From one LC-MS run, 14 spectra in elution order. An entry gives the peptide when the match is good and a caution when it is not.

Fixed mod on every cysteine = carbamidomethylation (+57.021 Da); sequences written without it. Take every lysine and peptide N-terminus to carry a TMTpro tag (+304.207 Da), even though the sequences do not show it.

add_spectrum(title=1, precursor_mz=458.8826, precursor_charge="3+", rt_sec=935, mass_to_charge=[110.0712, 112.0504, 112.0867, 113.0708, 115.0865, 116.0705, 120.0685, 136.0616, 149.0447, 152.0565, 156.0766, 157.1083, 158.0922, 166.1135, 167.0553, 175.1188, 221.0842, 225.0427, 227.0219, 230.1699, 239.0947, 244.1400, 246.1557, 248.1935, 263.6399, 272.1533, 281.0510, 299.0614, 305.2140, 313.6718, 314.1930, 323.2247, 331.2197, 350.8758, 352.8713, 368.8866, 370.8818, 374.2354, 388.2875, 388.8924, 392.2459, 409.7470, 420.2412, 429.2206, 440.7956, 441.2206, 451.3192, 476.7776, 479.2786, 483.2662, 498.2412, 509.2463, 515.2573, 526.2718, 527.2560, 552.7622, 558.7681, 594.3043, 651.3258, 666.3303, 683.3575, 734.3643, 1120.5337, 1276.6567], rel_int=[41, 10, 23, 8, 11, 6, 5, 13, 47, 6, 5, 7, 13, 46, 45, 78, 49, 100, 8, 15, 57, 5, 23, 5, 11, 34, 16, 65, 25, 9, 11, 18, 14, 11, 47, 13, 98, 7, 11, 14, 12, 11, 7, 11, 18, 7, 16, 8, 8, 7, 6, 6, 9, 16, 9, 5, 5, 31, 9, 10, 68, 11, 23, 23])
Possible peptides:
  SSDGT[Phospho]PDRR 0.99
Fragment matches: imm R-NH3 = 112.0867 | y(1)-H2O = 157.1083 | y(1)-NH3 = 158.0922 | y(2)^2 = 166.1135 | y(1) = 175.1188 | y(4)-NH3^2 = 263.6399 | y(4)^2 = 272.1533 | whole tag = 305.2140 | y(5)-H3PO4^2 = 313.6718 | y(2)-NH3 = 314.1930 | y(2) = 331.2197 | b(1) = 392.2459 | y(3)-NH3 = 429.2206 | b(2) = 479.2786 | y(4)-NH3 = 526.2718 | b(3) = 594.3043 | b(4) = 651.3258 | y(6)-H3PO4 = 683.3575 | b(5)-H3PO4 = 734.3643

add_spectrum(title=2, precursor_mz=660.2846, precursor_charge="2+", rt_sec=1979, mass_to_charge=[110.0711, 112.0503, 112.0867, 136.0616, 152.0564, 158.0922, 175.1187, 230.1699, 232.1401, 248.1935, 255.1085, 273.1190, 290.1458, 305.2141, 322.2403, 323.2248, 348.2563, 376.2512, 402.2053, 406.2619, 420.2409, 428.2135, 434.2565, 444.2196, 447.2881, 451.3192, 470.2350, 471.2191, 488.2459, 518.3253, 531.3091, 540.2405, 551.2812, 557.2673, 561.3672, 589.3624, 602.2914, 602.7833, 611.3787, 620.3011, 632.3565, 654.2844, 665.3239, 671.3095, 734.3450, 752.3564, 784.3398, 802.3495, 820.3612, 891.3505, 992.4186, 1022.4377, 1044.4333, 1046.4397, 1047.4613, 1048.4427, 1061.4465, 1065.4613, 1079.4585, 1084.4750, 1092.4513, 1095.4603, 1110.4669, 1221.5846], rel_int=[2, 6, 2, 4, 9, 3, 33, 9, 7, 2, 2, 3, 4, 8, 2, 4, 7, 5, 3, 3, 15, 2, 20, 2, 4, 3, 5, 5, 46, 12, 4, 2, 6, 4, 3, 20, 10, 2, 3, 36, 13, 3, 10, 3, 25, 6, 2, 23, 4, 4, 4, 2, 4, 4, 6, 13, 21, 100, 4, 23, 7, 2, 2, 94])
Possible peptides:
  DMNS[Phospho]PTDR 0.99
Fragment matches: imm R-NH3 = 112.0867 | y(1)-NH3 = 158.0922 | y(1) = 175.1187 | y(2)-NH3 = 273.1190 | y(2) = 290.1458 | whole tag = 305.2141 | b(1) = 420.2409 | y(4)-H2O = 470.2350 | y(4)-NH3 = 471.2191 | y(4) = 488.2459 | b(2) = 551.2812 | y(5)-H3PO4 = 557.2673 | b(3) = 665.3239 | y(6)-H3PO4 = 671.3095 | b(4)-H3PO4 = 734.3450 | y(7)-H3PO4 = 802.3495

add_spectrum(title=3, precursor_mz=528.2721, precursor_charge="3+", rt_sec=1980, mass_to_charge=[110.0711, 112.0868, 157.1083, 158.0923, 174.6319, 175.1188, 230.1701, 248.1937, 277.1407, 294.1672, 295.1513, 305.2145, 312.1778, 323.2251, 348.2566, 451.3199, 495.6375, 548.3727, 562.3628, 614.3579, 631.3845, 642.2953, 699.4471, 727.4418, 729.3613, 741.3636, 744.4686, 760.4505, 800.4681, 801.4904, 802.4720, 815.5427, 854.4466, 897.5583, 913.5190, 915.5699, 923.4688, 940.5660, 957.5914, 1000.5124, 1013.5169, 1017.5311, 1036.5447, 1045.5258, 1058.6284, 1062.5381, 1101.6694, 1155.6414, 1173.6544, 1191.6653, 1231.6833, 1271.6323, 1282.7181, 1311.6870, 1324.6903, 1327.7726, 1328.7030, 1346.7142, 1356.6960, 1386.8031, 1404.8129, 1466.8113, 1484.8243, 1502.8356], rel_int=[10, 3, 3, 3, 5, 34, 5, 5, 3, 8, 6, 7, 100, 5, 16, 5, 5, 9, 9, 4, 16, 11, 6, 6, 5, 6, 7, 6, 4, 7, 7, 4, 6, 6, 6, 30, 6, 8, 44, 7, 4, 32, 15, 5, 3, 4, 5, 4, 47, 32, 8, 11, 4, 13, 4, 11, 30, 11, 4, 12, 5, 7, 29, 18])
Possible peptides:
  TRS[Phospho]LVSQDHR 0.98
Fragment matches: imm H = 110.0711 | imm R-NH3 = 112.0868 | y(1)-H2O = 157.1083 | y(1)-NH3 = 158.0923 | y(1) = 175.1188 | y(2)-H2O = 294.1672 | y(2)-NH3 = 295.1513 | whole tag = 305.2145 | y(2) = 312.1778 | b(2) = 562.3628 | b(3)-H3PO4 = 631.3845 | y(5) = 642.2953 | b(3) = 729.3613 | y(6) = 741.3636 | b(4)-H3PO4 = 744.4686 | y(7) = 854.4466 | y(8)-H3PO4 = 923.4688 | b(7)-H3PO4 = 1058.6284 | b(8)-H3PO4 = 1173.6544 | b(8) = 1271.6323

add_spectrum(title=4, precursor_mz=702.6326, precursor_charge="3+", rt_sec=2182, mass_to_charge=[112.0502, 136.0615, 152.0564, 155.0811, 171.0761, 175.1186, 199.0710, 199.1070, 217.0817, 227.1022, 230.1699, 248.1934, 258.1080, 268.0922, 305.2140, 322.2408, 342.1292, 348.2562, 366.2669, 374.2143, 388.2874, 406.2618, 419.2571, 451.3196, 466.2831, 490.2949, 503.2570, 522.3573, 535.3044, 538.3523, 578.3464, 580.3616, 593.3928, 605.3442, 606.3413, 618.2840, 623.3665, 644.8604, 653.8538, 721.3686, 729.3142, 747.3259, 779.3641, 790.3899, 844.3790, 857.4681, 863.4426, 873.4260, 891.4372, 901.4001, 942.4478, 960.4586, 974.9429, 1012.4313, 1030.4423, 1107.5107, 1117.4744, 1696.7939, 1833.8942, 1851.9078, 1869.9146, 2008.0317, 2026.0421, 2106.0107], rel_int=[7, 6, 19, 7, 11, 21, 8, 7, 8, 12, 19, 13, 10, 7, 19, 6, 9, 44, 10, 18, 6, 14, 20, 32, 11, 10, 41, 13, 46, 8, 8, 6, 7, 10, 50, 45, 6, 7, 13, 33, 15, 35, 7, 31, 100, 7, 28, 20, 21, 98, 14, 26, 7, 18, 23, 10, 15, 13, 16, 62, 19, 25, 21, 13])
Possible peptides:
  TEADS[Phospho]TSEGPEDEAQR 0.90
  TEADST[Phospho]SEGPEDEAQR 0.05
Same sequence; the site is what is uncertain.
Fragment matches (best match): internal GP = 155.0811 | y(1) = 175.1186 | internal SE-H2O = 199.0710 | internal PE-CO = 199.1070 | internal SE = 217.0817 | internal PE = 227.1022 | whole tag = 305.2140 | internal PED = 342.1292 | y(3) = 374.2143 | b(1) = 406.2618 | y(4) = 503.2570 | b(2) = 535.3044 | a(3) = 578.3464 | b(3) = 606.3413 | y(5) = 618.2840 | b(4) = 721.3686 | y(6)-H2O = 729.3142 | y(6) = 747.3259 | b(5)-H3PO4 = 790.3899 | y(7) = 844.3790 | b(6)-H3PO4 = 891.4372 | y(8) = 901.4001 | y(9)-H2O = 1012.4313 | y(9) = 1030.4423 | b(8)-H3PO4 = 1107.5107 | y(10) = 1117.4744

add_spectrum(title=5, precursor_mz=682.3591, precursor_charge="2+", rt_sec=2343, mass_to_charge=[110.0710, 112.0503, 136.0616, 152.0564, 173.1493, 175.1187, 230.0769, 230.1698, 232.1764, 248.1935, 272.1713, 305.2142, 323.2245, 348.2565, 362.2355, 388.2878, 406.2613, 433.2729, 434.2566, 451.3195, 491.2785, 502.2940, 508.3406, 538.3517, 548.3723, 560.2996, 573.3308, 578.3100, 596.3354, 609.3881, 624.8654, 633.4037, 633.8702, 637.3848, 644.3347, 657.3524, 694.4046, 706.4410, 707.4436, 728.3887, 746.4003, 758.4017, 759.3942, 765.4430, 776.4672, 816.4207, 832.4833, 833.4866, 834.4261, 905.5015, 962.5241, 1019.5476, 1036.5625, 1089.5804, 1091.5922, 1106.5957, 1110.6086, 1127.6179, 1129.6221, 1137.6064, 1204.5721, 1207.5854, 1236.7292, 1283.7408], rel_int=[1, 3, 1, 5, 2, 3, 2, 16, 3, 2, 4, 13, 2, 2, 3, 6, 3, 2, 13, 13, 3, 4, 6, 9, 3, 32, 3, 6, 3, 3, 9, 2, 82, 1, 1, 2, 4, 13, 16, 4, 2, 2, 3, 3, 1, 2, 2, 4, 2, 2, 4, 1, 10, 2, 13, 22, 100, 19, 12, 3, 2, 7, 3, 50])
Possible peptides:
  EGS[Phospho]PASK 0.99
Fragment matches: whole tag = 305.2142 | a(1) = 406.2613 | b(1) = 434.2566 | y(1) = 451.3195 | b(2) = 491.2785 | y(2) = 538.3517 | b(3)-H3PO4 = 560.2996 | y(3) = 609.3881 | b(4)-H3PO4 = 657.3524 | y(4) = 706.4410 | b(5)-H3PO4 = 728.3887 | y(6)-H3PO4 = 832.4833

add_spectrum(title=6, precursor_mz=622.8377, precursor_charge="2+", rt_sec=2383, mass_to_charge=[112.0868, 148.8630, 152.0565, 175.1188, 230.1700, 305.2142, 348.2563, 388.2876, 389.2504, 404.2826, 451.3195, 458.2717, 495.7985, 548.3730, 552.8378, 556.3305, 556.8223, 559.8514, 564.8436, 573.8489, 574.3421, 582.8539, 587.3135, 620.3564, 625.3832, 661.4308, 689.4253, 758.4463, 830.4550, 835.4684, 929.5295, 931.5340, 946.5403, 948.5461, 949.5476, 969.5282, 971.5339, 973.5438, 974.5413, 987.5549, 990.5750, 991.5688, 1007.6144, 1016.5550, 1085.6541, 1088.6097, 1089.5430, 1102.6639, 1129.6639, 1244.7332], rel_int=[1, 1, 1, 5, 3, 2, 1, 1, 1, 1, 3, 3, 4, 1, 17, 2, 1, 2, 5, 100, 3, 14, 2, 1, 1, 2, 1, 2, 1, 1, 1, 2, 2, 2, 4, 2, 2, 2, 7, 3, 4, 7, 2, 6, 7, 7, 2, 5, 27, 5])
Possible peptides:
  VRES[Phospho]ITR 0.98
Fragment matches: imm R-NH3 = 112.0868 | y(1) = 175.1188 | whole tag = 305.2142 | y(3) = 389.2504 | b(1) = 404.2826 | y(4)-H3PO4 = 458.2717 | parent-H3PO4^2 = 573.8489 | y(5)-H3PO4 = 587.3135 | a(3) = 661.4308 | b(3) = 689.4253 | b(4)-H3PO4 = 758.4463

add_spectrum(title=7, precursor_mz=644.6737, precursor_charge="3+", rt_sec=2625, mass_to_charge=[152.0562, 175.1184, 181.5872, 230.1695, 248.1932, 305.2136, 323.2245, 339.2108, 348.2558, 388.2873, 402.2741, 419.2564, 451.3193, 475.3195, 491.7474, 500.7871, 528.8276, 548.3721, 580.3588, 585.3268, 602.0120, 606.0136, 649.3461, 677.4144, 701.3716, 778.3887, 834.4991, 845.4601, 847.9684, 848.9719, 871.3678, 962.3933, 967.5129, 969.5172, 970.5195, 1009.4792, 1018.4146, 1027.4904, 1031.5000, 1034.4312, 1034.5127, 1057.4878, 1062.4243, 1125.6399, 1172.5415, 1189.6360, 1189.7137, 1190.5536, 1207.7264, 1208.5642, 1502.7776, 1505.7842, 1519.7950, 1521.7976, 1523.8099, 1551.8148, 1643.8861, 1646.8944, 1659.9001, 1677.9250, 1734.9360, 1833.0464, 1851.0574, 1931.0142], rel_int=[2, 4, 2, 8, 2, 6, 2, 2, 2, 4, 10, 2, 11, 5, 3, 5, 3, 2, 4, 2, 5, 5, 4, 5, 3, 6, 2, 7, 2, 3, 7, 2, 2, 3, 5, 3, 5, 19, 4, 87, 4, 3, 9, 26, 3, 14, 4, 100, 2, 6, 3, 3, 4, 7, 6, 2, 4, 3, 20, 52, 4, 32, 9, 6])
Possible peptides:
  NTEEPSS[Phospho]PVRK 0.70
  NTEEPS[Phospho]SPVRK 0.15
Same sequence; the site is what is uncertain.
Fragment matches (best match): whole tag = 305.2136 | y(4)^2 = 402.2741 | b(1) = 419.2564 | y(1) = 451.3193 | y(7)-H3PO4^2 = 528.8276 | b(3) = 649.3461 | b(4) = 778.3887 | b(7)-H3PO4 = 1031.5000

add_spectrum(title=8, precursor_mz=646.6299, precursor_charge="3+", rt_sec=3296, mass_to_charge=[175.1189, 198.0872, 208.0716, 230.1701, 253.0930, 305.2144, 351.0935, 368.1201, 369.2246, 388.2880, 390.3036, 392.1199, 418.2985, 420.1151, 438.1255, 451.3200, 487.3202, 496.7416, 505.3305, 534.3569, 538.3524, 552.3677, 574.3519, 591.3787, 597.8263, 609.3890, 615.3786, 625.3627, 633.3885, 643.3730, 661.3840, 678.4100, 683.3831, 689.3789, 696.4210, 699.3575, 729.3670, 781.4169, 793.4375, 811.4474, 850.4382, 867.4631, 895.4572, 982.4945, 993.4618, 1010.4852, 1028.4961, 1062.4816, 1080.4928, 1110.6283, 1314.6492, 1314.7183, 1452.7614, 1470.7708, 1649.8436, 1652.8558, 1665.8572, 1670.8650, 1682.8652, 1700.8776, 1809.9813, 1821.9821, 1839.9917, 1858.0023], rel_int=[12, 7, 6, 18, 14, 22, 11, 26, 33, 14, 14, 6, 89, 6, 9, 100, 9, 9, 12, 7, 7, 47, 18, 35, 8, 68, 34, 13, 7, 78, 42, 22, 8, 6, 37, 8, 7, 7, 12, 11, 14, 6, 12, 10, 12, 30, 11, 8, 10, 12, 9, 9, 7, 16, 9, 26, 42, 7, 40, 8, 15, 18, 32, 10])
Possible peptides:
  LSS[Phospho]SSS[Phospho]NDSGTK 0.35
  LSS[Phospho]SS[Phospho]SNDSGTK 0.20
  LSSS[Phospho]SS[Phospho]NDSGTK 0.15
  LSSS[Phospho]S[Phospho]SNDSGTK 0.10
Same sequence; the site is what is uncertain.
Fragment matches (best match): whole tag = 305.2144 | a(1) = 390.3036 | b(1) = 418.2985 | y(1) = 451.3200 | b(2)-H2O = 487.3202 | b(2) = 505.3305 | y(2)-H2O = 534.3569 | y(2) = 552.3677 | b(3)-H3PO4 = 574.3519 | y(3)-H2O = 591.3787 | y(3) = 609.3890 | b(4)-H3PO4 = 661.3840 | y(4)-H2O = 678.4100 | y(4) = 696.4210 | y(5)-H2O = 793.4375 | y(5) = 811.4474

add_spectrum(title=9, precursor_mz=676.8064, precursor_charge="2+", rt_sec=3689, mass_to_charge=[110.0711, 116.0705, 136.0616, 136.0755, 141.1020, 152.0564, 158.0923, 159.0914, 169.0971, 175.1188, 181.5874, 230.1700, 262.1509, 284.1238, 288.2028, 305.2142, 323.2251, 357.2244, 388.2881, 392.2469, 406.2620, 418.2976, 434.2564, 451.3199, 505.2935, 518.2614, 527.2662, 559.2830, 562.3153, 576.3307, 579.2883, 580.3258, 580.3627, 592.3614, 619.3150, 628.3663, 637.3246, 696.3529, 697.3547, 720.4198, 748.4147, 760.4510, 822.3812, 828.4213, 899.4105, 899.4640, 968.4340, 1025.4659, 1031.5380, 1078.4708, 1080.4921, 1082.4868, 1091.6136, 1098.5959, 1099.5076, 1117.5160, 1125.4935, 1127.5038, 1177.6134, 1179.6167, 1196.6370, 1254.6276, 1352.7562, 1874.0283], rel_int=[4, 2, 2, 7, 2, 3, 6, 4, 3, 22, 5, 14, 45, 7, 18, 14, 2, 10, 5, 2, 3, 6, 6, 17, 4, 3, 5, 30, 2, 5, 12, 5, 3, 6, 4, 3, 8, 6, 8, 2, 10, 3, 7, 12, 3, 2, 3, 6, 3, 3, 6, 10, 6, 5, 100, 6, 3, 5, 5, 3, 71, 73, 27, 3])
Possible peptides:
  EFDSDS[Phospho]LR 0.75
  EFDS[Phospho]DSLR 0.10
Same sequence; the site is what is uncertain.
Fragment matches (best match): y(1)-NH3 = 158.0923 | y(1) = 175.1188 | y(2) = 288.2028 | whole tag = 305.2142 | y(3)-H3PO4 = 357.2244 | a(1) = 406.2620 | b(1) = 434.2564 | y(5)-H3PO4 = 559.2830 | b(3) = 696.3529

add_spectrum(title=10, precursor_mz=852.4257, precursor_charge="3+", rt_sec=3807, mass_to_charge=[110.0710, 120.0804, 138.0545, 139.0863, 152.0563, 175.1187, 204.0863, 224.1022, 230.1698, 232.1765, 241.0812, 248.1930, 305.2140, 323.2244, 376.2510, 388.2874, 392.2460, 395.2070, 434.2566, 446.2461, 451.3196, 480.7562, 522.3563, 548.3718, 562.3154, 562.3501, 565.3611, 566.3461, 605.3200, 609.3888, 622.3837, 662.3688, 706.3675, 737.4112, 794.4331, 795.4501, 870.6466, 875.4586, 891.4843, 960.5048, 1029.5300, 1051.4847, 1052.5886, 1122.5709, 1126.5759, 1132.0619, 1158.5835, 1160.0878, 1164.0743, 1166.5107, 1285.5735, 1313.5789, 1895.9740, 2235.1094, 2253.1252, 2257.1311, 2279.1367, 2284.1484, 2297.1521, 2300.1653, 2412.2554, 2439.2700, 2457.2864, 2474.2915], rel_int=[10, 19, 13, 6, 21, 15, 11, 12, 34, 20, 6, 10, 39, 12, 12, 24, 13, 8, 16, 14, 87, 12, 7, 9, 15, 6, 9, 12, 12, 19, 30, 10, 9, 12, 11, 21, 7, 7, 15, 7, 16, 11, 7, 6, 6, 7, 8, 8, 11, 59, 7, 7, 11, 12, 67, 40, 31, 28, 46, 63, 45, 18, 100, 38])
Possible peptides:
  STS[Phospho]FRQGPEESGLGEGTK 0.60
  ST[Phospho]SFRQGPEESGLGEGTK 0.25
Same sequence; the site is what is uncertain.
Fragment matches (best match): imm F = 120.0804 | whole tag = 305.2140 | b(1) = 392.2460 | y(1) = 451.3196 | b(3)-H3PO4 = 562.3154 | y(3) = 609.3888 | y(5) = 795.4501 | y(8) = 1052.5886 | y(15) = 1895.9740

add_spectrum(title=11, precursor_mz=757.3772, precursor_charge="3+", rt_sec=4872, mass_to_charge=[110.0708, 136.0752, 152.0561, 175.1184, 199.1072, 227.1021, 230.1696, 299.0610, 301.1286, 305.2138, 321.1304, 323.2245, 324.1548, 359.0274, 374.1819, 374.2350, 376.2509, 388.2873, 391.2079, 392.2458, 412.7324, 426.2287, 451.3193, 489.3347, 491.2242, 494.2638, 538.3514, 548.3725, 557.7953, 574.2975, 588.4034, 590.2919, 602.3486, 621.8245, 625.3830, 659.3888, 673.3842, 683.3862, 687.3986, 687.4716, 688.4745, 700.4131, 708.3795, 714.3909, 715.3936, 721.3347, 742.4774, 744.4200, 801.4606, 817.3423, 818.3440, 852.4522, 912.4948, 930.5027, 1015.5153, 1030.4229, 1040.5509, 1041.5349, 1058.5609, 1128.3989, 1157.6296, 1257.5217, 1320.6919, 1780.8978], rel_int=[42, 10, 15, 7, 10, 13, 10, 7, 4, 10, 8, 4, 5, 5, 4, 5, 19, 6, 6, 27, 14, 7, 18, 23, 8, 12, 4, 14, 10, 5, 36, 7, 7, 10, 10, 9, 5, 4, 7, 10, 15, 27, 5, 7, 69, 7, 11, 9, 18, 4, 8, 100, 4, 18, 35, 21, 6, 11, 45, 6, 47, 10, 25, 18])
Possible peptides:
  SPPEHYVQETPLVFS[Phospho]R 0.95
Fragment matches: imm H = 110.0708 | imm Y = 136.0752 | y(1) = 175.1184 | internal TP = 199.1072 | internal PE = 227.1021 | internal HY = 301.1286 | whole tag = 305.2138 | internal PPE = 324.1548 | y(3)-H3PO4 = 391.2079 | b(1) = 392.2458 | b(7)^2 = 557.7953 | b(8)^2 = 621.8245 | a(4) = 687.3986 | y(6)-H3PO4 = 700.4131 | b(4) = 715.3936 | y(7)-H3PO4 = 801.4606 | b(5) = 852.4522 | y(8)-H3PO4 = 930.5027 | b(6) = 1015.5153 | y(9)-H3PO4 = 1058.5609 | y(10)-H3PO4 = 1157.6296 | y(11)-H3PO4 = 1320.6919 | y(15)-H3PO4 = 1780.8978

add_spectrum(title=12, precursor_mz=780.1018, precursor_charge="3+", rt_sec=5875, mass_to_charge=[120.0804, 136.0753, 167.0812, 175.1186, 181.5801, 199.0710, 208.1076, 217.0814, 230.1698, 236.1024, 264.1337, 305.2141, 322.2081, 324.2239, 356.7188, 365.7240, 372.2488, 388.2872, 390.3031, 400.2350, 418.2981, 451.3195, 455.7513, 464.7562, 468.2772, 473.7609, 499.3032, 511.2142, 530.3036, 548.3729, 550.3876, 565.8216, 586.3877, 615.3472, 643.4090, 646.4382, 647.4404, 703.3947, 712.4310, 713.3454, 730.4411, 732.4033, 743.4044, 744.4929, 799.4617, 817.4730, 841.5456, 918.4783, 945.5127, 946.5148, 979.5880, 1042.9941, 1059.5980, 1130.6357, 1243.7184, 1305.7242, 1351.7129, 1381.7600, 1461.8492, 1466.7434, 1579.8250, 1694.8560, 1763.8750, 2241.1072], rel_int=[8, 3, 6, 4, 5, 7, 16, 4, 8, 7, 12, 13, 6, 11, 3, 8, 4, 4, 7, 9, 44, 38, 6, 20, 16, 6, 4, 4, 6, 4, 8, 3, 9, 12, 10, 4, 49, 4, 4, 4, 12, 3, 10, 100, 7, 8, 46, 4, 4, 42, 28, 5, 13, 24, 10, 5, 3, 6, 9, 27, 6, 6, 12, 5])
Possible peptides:
  LPAGSSELALSS[Phospho]PPPVK 0.85
  LPAGSSELALS[Phospho]SPPPVK 0.15
Same sequence; the site is what is uncertain.
Fragment matches (best match): internal SE-H2O = 199.0710 | internal SE = 217.0814 | whole tag = 305.2141 | y(3)^2 = 324.2239 | a(1) = 390.3031 | b(1) = 418.2981 | y(1) = 451.3195 | y(7)-H3PO4^2 = 499.3032 | y(2) = 550.3876 | b(3) = 586.3877 | b(4) = 643.4090 | y(3) = 647.4404 | b(5)-H2O = 712.4310 | b(5) = 730.4411 | y(4) = 744.4929 | b(6)-H2O = 799.4617 | b(6) = 817.4730 | y(5) = 841.5456 | b(7) = 946.5148 | b(8) = 1059.5980 | b(9) = 1130.6357 | b(10) = 1243.7184

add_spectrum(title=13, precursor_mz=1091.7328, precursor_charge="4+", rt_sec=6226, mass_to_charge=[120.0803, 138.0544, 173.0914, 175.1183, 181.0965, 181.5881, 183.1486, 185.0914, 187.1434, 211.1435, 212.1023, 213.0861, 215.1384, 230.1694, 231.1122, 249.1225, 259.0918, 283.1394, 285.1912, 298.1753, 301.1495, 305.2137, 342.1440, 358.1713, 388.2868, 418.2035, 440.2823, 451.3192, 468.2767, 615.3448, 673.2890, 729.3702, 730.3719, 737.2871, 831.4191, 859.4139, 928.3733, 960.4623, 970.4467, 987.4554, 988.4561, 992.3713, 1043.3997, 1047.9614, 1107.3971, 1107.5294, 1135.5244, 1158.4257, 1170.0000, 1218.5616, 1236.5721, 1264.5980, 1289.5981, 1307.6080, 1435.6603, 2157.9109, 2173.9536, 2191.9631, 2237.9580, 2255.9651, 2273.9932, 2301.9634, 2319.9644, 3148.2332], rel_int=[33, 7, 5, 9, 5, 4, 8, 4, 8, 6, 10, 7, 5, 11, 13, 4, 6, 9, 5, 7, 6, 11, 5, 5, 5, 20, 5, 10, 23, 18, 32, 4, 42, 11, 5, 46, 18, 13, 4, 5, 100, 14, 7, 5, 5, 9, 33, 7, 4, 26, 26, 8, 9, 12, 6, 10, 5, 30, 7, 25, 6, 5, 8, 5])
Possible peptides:
  YFDEEFTAQTITIT[Phospho]PPEKYDDDGM[Oxidation]DGM[Oxidation]DNER 0.60
  YFDEEFTAQTIT[Phospho]ITPPEKYDDDGM[Oxidation]DGM[Oxidation]DNER 0.15
  YFDEEFTAQT[Phospho]ITITPPEKYDDDGM[Oxidation]DGM[Oxidation]DNER 0.10
Same sequence; the site is what is uncertain.
Fragment matches (best match): imm F = 120.0803 | internal TA = 173.0914 | y(1) = 175.1183 | internal TI-CO = 187.1434 | internal TI = 215.1384 | internal FT-H2O = 231.1122 | internal FT = 249.1225 | internal EE = 259.0918 | internal TAQ-H2O = 283.1394 | internal TAQ = 301.1495 | whole tag = 305.2137 | y(3) = 418.2035 | a(1) = 440.2823 | b(1) = 468.2767 | b(2) = 615.3448 | y(6)-CH4SO = 673.2890 | b(3) = 730.3719 | y(6) = 737.2871 | a(4) = 831.4191 | b(4) = 859.4139 | a(5) = 960.4623 | b(5)-H2O = 970.4467 | b(5) = 988.4561 | y(9)-CH4SO = 992.3713 | y(10)-CH4SO = 1107.3971 | a(6) = 1107.5294 | b(6) = 1135.5244 | b(7)-H2O = 1218.5616 | b(7) = 1236.5721 | b(8)-H2O = 1289.5981 | b(8) = 1307.6080 | b(9) = 1435.6603 | y(17)-CH4SO = 2255.9651 | y(17)-H2O = 2301.9634 | y(17) = 2319.9644

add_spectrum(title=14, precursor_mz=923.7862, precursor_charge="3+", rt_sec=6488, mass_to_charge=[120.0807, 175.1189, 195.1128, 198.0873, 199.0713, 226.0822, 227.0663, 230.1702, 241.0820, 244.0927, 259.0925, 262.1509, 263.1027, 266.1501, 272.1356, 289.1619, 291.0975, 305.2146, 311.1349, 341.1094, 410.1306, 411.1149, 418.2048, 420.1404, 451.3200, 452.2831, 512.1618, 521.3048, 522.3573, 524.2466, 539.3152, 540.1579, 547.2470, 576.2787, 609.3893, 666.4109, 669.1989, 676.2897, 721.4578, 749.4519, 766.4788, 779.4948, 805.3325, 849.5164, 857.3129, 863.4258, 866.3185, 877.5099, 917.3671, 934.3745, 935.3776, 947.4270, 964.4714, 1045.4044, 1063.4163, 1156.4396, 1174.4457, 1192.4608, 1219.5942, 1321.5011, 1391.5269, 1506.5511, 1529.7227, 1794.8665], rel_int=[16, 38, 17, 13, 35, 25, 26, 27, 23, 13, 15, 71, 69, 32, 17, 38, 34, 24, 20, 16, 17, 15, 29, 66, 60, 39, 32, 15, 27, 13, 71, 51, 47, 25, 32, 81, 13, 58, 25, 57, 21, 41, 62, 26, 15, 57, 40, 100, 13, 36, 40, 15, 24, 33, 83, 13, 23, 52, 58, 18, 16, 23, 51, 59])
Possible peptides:
  FSPLQPPAPSGS[Phospho]PSATPLEFDSR 0.80
  FSPLQPPAPS[Phospho]GSPSATPLEFDSR 0.15
Same sequence; the site is what is uncertain.
Fragment matches (best match): imm F = 120.0807 | y(1) = 175.1189 | y(2) = 262.1509 | internal PPA = 266.1501 | whole tag = 305.2146 | b(1) = 452.2831 | b(2)-H2O = 521.3048 | y(4) = 524.2466 | b(2) = 539.3152 | a(4) = 721.4578 | b(4) = 749.4519 | a(5) = 849.5164 | y(7) = 863.4258 | b(5) = 877.5099 | y(8) = 964.4714 | y(11) = 1219.5942 | y(15)-H3PO4 = 1529.7227 | y(18)-H3PO4 = 1794.8665

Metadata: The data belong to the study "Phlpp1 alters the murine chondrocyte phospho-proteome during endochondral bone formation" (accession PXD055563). The sample is from Mus musculus. Sample details: material: chondrocytes; extract: phosphopeptide enriched (Fe-NTA); fraction: 03. The proteins were cleaved with trypsin. The spectra were recorded on Orbitrap Fusion Lumos.